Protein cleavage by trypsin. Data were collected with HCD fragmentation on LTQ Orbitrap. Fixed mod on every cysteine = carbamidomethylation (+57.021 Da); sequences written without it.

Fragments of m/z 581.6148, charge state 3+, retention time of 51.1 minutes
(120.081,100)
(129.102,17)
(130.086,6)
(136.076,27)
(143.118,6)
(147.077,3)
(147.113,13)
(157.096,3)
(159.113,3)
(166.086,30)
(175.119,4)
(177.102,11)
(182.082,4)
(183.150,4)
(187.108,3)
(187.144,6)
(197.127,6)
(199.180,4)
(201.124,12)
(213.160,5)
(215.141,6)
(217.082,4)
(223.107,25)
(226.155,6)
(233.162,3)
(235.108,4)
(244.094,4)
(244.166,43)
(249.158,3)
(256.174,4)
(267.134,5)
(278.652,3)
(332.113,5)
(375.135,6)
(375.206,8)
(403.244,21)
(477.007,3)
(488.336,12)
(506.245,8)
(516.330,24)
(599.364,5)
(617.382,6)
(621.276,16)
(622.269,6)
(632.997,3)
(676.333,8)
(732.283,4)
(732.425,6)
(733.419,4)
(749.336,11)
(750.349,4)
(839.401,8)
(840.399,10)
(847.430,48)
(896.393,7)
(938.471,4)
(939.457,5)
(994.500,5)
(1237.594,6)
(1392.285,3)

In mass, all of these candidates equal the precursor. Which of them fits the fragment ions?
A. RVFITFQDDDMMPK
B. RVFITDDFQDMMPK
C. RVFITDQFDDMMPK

B, which is RVFITDDFQDMMPK. For the b and y ions, the match counts are 11 for A, 15 for B and 11 for C.

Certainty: 99%
Annotation: 147.113 -> y(1) | 244.166 -> y(2) | 375.206 -> y(3) | 506.245 -> y(4) | 621.276 -> y(5) | 749.336 -> y(6) | 896.393 -> y(7) | 256.174 -> b(2) | 403.244 -> b(3) | 516.330 -> b(4) | 617.382 -> b(5) | 847.430 -> b(7) | 994.500 -> b(8) | 1237.594 -> b(10) | 750.349 -> b(12)(2+) | 129.102 -> y(1)-H2O | 130.086 -> y(1)-NH3 | 226.155 -> y(2)-H2O | 120.081 -> b(2)-NH3(2+) | 599.364 -> b(5)-H2O | 488.336 -> a(4) | 187.144 -> int(IT-CO) | 197.127 -> int(IT-H2O) | 215.141 -> int(IT) | 217.082 -> int(TD) | 244.094 -> int(QD) | 375.135 -> int(QDM)